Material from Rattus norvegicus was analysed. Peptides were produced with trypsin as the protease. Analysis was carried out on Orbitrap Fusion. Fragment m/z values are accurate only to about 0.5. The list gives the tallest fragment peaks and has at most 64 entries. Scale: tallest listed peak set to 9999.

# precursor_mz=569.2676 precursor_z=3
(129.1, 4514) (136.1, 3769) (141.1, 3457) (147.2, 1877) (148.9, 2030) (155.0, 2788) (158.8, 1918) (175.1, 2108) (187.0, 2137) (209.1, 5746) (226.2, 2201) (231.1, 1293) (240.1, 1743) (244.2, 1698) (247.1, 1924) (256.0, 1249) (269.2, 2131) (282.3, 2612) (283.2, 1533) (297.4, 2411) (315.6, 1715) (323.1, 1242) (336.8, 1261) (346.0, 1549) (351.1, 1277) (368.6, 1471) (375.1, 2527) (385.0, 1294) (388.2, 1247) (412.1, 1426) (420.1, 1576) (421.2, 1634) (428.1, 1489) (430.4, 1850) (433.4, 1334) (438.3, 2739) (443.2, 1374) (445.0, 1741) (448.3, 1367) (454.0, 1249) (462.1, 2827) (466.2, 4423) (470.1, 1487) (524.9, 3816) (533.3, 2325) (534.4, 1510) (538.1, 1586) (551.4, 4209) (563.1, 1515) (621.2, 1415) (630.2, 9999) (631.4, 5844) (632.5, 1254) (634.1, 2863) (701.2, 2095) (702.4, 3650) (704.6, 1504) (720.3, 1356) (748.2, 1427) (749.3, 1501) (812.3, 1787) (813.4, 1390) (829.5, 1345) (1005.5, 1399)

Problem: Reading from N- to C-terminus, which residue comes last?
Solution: Arginine, i.e. R.

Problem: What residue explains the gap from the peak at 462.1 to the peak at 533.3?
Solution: They sit 71.2 apart, and that matches alanine (A) (residue mass 71.0).

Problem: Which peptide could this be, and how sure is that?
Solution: HAAGEPAGGEQAPASAER
Certainty: 0.99

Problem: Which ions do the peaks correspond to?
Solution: 175.1 y1, 209.1 b2, 282.3 b6++, 375.1 y3, 430.4 b10-H2O++, 462.1 y4, 466.2 b5, 533.3 y5, 621.2 y13++, 630.2 y6, 634.1 b7, 701.2 y7, 748.2 b9, 749.3 y16++, 812.3 y8-NH3, 829.5 y8, 1005.5 b11

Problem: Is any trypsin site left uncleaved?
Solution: No, none.

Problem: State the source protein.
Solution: APC membrane recruitment protein 2 (Amer2, A0A0G2JWK6), residues 251 to 268.